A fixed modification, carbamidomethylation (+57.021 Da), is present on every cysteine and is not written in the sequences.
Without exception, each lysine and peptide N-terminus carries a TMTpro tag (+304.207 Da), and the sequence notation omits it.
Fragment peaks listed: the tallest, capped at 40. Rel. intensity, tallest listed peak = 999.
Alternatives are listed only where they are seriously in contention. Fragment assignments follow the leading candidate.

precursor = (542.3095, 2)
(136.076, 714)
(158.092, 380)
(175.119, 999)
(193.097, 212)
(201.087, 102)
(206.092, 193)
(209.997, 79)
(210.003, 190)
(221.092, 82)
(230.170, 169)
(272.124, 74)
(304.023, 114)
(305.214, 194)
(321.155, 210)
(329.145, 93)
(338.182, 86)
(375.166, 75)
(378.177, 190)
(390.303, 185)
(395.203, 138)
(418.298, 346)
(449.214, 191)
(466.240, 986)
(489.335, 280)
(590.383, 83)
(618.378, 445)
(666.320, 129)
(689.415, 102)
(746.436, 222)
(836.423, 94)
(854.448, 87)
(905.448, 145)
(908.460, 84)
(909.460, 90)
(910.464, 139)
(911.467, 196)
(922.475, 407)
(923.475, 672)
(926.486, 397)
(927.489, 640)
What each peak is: y1 175.119, y4 466.240, immonium Y 136.076, b3 618.378, y1-NH3 158.092, b1 418.298, b2 489.335, b5 746.436, GY-CO internal 193.097, y2-NH3 321.155, cleaved tag 305.214, y4-NH3 449.214, y3-NH3 378.177, a1 390.303, y3 395.203, y6 666.320, b4 689.415, AE internal 201.087, AEAG internal 329.145, y2 338.182, a3 590.383, GY internal 221.092, AEA internal 272.124
Proposed sequence: LAEAGYR (confident)
Modified residues: only the fixed ones | Chemical formula: C42[13C]7H79N11[15N]2O14 | Theoretical neutral mass: 1082.6045 Da | Precursor error: -0.0 ppm | Share of listed intensity explained: 63% | Cleavages seen: 6 of 6 | Source protein: Putative protein-lysine deacylase ABHD14B (Abhd14b, Q6DGG1) | Location: 57-63 | Taxon: Rattus norvegicus | Order taken from the database: none

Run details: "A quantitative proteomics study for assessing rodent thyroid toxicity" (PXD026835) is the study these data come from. The sample was obtained from Rattus norvegicus. Recorded for this sample: strain: Wistar (RjHan:WI), male; material: liver; fraction: 2. Peptides were produced with trypsin as the protease. Instrument = Q Exactive HF; fragmentation = HCD.